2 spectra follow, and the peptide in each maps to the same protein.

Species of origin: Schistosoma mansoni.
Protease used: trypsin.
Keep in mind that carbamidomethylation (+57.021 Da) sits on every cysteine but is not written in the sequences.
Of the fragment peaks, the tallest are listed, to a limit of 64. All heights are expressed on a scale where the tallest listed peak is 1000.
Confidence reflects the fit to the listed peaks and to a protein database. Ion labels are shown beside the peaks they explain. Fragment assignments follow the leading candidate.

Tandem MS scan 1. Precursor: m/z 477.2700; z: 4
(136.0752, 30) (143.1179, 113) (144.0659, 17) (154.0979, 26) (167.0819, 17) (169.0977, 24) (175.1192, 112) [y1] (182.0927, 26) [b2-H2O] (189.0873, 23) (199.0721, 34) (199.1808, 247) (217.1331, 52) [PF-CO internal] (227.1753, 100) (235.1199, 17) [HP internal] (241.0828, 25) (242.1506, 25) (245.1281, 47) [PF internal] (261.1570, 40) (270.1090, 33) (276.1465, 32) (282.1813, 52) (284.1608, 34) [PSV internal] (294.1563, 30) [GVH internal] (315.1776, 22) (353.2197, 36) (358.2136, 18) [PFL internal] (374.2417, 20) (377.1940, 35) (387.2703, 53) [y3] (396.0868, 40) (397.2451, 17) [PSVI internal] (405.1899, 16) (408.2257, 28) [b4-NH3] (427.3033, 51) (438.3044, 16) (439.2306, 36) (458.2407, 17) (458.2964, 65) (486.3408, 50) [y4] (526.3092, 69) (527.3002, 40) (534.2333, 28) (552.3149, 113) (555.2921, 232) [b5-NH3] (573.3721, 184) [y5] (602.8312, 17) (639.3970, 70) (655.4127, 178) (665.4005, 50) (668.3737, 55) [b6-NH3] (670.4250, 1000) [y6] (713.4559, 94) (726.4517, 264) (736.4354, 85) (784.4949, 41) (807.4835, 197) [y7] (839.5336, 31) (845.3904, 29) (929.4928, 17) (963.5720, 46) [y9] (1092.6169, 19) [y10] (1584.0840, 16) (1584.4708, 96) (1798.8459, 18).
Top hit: QAKPFLEEGVHPSVIVR (confident, 99%)
Likely interfering peptide: IIAPALINK, 2+, precursor 476.81. Ions: 227.18 is b2, 261.16 is y2, 374.24 is y3, 655.41 is y6, 726.45 is y7, 839.53 is y8

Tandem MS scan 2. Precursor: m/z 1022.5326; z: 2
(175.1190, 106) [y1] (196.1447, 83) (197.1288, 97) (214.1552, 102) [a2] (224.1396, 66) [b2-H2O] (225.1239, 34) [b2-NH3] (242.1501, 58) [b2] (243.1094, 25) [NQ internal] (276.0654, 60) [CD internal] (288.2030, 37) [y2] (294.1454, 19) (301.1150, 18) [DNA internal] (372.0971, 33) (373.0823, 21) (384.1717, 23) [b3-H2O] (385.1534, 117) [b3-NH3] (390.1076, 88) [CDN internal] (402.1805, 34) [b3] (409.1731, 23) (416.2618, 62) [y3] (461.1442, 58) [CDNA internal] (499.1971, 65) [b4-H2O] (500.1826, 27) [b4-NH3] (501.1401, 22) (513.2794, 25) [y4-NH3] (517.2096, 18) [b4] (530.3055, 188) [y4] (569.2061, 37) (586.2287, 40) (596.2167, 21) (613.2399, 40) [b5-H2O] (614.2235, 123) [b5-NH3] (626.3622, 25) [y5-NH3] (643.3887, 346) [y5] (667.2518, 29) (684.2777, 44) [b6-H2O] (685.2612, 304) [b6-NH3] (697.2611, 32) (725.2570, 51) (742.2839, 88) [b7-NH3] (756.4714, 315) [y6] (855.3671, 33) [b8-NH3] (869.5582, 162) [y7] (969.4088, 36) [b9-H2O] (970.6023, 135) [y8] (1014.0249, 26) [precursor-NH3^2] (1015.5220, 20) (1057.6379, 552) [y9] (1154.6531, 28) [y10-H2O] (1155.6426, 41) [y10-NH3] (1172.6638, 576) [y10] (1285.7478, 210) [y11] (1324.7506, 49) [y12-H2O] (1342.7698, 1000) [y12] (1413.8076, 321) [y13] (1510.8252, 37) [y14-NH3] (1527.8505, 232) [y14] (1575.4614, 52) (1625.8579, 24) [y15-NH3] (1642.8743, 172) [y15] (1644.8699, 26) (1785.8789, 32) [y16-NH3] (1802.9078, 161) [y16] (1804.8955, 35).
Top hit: QLCDNAGLDSTIILNQLR (confident, 99%)

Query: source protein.
T-complex protein 1 subunit eta (A0A3Q0KPW4).

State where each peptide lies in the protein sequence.
QAKPFLEEGVHPSVIVR (108-124), QLCDNAGLDSTIILNQLR (449-466).

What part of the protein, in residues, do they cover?
Covered residues: 35/542 (6%).